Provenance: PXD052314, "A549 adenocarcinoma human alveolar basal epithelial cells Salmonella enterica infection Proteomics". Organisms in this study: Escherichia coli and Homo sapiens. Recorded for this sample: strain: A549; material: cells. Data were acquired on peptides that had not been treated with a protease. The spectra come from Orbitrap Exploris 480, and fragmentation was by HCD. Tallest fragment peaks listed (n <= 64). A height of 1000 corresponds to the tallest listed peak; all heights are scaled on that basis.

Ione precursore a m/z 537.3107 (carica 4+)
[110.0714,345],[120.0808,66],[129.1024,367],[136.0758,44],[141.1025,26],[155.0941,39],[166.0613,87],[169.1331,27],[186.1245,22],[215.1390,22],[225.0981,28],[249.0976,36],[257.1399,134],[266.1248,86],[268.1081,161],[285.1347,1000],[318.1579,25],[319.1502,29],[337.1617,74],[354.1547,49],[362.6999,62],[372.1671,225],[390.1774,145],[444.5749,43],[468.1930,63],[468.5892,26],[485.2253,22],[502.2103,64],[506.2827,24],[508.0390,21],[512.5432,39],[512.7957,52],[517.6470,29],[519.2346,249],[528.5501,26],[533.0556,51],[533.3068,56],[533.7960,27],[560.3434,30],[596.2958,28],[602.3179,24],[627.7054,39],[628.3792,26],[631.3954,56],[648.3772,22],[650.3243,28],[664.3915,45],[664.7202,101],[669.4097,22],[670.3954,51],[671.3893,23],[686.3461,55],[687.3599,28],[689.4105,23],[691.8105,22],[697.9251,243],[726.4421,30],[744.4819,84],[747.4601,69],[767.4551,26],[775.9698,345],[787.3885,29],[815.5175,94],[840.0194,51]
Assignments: 631.3954 y5, 744.4819 y6 +L, 815.5175 y7 +A, 669.4097 y11^2, 697.9251 y12^2 +G, 747.4601 y13^2 +V, 775.9698 y14^2 +G, 517.6470 y14^3, 840.0194 y15^2 +K, 560.3434 y15^3, 627.7054 y17^3 +AM, 670.3954 y18^3 +Q, 266.1248 b2 +HQ, 337.1617 b3 +A, 596.2958 b5 +MK, 602.3179 b11^2, 444.5749 b12^3 +K, 689.4105 y12-NH3^2, 767.4551 y14-NH3^2, 249.0976 b2-NH3, 319.1502 b3-H2O, 318.1579 b6-H2O^2, 533.0556 prec-NH3^4, 110.0714 Imm-H, 533.3068 prec-NH3^4 iso1
Candidate: HQAMKGVGTRHKALIRIMV [0.99]
Molecular formula: C93H164N32O22S2
Calculated mass: 2145.2139 Da
Precursor mass error: -0.1 ppm
Bonds covered: 12 of 18
From protein: Annexin A1 (ANXA1, P04083)